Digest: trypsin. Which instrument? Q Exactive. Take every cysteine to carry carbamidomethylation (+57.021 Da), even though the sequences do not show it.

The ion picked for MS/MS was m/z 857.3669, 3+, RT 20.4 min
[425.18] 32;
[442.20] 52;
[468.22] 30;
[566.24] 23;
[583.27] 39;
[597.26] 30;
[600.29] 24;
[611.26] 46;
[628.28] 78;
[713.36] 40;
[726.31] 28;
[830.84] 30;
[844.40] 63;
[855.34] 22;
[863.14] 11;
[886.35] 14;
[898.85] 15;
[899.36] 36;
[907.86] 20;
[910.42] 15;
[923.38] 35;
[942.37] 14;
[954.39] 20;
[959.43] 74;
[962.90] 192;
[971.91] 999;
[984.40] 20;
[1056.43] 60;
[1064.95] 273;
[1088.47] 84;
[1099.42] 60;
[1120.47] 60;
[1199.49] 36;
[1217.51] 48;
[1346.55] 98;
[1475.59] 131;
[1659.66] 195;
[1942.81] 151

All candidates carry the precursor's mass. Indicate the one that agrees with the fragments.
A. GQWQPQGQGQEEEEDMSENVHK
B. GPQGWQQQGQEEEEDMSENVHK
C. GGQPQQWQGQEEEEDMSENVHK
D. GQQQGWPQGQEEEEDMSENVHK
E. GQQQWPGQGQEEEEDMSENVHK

Chosen: E (GQQQWPGQGQEEEEDMSENVHK). Counting the matched b and y ions gives 10 for A, 9 for B, 10 for C, 11 for D and 15 for E.

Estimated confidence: near certain
Annotation: y6 = 713.36, y7 = 844.40, y8 = 959.43, y9 = 1088.47, y10 = 1217.51, y11 = 1346.55, y12 = 1475.59, y14++ = 830.84, y16++ = 923.38, y17 = 1942.81, y17++ = 971.91, y18++ = 1064.95, b4 = 442.20, b5 = 628.28, b8 = 910.42, y10-H2O = 1199.49, y15-NH3++ = 886.35, y17-H2O++ = 962.90, y18-NH3++ = 1056.43, y19-NH3++ = 1120.47, b4-NH3 = 425.18, b5-NH3 = 611.26, a5 = 600.29, PGQGQ internal = 468.22, PGQGQE internal = 597.26